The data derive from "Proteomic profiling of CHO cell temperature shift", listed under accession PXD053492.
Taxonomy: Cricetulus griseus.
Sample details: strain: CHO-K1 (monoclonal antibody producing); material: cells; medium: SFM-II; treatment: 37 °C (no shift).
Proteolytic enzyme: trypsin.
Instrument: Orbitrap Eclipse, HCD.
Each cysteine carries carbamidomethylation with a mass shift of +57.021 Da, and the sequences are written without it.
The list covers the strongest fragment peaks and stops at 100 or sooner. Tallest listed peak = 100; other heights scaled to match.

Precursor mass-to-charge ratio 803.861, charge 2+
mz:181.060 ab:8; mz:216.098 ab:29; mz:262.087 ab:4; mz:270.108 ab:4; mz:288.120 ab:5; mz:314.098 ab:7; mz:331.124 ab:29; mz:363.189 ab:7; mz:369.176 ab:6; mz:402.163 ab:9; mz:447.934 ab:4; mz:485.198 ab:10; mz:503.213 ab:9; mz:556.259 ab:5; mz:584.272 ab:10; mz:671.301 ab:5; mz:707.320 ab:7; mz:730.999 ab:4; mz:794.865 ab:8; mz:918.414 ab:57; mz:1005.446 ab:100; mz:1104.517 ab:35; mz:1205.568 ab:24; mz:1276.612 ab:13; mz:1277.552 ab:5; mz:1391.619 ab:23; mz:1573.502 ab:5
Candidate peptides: {"SQDATVSPNSEQSEK": "99%"}
Cleavages seen: 8 of 14
Organism: Cricetulus griseus
Peaks accounted for: y9+ 1005.446; y8+ 918.414; y10+ 1104.517; b2+ 216.098; b3+ 331.124; y11+ 1205.568; y13+ 1391.619; y12+ 1276.612; b5-H2O+ 485.198; b6-H2O+ 584.272; b4+ 402.163; b5+ 503.213; precursor-H2O++ 794.865; b3-NH3+ 314.098; y3+ 363.189; y6+ 707.320; int DAT 288.120; b7-H2O+ 671.301; int DAT-H2O 270.108